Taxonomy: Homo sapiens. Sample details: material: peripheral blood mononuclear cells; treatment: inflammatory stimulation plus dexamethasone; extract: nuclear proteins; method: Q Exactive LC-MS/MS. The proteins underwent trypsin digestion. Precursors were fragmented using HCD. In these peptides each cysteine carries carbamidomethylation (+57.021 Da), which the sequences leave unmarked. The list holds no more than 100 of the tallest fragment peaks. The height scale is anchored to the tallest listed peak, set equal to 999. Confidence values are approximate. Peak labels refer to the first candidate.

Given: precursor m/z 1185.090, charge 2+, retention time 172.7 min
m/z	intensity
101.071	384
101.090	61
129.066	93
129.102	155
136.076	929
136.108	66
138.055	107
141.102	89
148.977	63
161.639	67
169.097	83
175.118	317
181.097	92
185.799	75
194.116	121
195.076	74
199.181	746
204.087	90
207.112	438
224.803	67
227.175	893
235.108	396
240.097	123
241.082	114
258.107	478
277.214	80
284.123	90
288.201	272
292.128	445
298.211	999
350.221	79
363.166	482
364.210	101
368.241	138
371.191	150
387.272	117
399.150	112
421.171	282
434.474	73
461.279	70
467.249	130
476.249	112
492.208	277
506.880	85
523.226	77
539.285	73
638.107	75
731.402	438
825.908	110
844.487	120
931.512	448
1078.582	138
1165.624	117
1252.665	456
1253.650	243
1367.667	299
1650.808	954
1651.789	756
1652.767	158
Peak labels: 101.071 immonium Q | 136.076 immonium Y | 141.102 int(PA-28) | 169.097 int(PA) | 175.118 y1 | 199.181 a2 | 207.112 int(AY-28) | 227.175 b2 | 235.108 int(AY) | 240.097 int(QE-18) | 258.107 int(QE) | 284.123 int(PAD) | 288.201 y2 | 292.128 int(YQ) | 298.211 b3 | 363.166 int(AYQ) | 387.272 y3 | 399.150 int(PADD) | 421.171 int(YQE) | 461.279 b4 | 476.249 int(IAYQ) | 492.208 int(AYQE) | 731.402 y6 | 825.908 y15^2 | 844.487 y7 | 931.512 y8 | 1078.582 y9 | 1165.624 y10 | 1252.665 y11 | 1367.667 y12 | 1650.808 y15
Peptide: LIAYQEPADDSSFSLSQEVLR with an M+1 precursor (prob. 90%)
PTMs: none
Protein: Stimulator of interferon genes protein (STING1, Q86WV6)
Protein positions: 311-331
Stretches of unproven order: Q5-E6, P7-D9, S16-E18